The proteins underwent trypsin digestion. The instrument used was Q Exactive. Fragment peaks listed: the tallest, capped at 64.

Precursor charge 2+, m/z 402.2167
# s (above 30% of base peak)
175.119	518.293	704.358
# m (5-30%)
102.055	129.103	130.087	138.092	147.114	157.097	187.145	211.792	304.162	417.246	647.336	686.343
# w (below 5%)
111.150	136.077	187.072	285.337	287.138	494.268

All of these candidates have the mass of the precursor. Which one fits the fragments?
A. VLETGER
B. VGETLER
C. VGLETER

Candidate B.

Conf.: 0.99
Labelled peaks:
102.06	imm(E)
129.10	a2+
157.10	b2+
175.12	y1+
187.07	internal GE
287.14	y2-NH3+
304.16	y2+
417.25	y3+
518.29	y4+
647.34	y5+
686.34	y6-H2O+
704.36	y6+